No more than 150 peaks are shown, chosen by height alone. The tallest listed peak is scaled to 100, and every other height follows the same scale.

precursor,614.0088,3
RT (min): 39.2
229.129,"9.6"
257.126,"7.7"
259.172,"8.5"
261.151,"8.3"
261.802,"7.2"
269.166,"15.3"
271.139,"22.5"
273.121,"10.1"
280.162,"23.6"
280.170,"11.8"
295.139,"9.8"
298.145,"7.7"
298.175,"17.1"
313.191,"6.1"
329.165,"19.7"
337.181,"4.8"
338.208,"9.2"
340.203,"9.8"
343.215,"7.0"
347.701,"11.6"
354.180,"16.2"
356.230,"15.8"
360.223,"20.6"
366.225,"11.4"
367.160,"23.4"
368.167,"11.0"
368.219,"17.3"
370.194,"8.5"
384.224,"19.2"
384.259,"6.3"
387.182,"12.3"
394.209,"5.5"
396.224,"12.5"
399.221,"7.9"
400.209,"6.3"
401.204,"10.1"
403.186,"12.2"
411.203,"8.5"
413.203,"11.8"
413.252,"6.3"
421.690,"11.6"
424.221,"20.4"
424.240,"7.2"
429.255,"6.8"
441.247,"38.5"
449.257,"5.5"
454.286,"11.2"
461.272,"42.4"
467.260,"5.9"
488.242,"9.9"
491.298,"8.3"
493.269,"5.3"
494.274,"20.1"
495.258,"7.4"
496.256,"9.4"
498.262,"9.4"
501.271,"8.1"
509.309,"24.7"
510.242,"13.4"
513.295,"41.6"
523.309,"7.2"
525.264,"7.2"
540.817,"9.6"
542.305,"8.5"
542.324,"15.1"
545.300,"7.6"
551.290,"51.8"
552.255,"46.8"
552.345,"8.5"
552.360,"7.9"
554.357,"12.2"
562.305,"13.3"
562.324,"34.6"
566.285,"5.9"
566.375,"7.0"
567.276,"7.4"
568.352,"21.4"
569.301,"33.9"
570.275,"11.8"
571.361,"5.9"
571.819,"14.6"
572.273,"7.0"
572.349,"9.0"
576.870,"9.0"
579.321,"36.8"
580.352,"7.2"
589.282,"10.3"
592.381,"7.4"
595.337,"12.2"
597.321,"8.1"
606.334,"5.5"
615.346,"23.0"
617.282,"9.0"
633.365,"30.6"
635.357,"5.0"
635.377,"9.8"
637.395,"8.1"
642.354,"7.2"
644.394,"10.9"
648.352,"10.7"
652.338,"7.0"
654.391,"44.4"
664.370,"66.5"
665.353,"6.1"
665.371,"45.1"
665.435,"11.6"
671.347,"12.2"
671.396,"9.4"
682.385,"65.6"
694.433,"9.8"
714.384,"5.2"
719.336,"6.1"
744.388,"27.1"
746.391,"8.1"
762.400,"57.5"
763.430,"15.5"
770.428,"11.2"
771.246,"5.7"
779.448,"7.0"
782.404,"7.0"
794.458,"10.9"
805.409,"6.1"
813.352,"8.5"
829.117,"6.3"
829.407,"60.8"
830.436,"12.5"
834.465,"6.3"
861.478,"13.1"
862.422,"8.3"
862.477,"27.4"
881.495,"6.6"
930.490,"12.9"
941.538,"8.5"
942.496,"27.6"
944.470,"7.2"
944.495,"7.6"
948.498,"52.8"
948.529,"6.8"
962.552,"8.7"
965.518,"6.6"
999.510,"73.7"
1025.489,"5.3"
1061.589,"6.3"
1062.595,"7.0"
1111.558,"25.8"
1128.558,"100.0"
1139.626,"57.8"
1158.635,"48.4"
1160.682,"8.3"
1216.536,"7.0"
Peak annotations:
| m/z | ion |
|---|---|
| 261.15 | y(2) |
| 360.22 | y(3) |
| 461.27 | y(4) |
| 562.32 | y(5) |
| 633.37 | y(6) |
| 762.40 | y(7) |
| 861.48 | y(8) |
| 948.50 | y(9) |
| 1061.59 | y(10) |
| 1158.64 | y(11) |
| 271.14 | b(3) |
| 384.22 | b(4) |
| 441.25 | b(5) |
| 569.30 | b(7) |
| 682.39 | b(8) |
| 779.45 | b(9) |
| 545.30 | y(5)-NH3 |
| 744.39 | y(7)-H2O |
| 930.49 | y(9)-H2O |
| 424.22 | b(5)-NH3 |
| 494.27 | b(6)-H2O |
| 495.26 | b(6)-NH3 |
| 551.29 | b(7)-H2O |
| 664.37 | b(8)-H2O |
| 665.35 | b(8)-NH3 |
| 356.23 | a(4) |
| 413.25 | a(5) |
| 654.39 | a(8) |
| 298.18 | int. PLS |
| 401.20 | int. VEAT |
| 597.32 | int. PLSVEA |
| 665.37 | b(8)-H2O 13C |
| 1062.60 | y(10) 13C |
Proposed sequence: QAALGAGLPLSVEATTVNK [99%]
Elemental formula: C80H138N22O27
Calculated monoisotopic mass: 1839.0102 Da
Error: -3.0 ppm
Share of listed intensity explained: 36%
Bonds covered: 14 of 18
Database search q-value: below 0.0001
Measured neutral mass: 1839.005 Da
Order not fixed by the main ion series: Q1-A3, A6-G7, N18-K19

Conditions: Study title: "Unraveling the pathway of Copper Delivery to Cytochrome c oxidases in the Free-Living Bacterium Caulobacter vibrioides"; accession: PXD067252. Species: Caulobacter vibrioides NA1000. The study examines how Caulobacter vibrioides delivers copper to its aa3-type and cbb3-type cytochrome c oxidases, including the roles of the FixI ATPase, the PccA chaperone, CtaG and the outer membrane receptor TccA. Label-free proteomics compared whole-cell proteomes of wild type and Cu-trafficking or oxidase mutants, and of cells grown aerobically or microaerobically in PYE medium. Conditions of this sample: strain: NA1000; material: whole cells. Peptides were generated by digestion with trypsin. What were the spectra measured on? timsTOF Pro.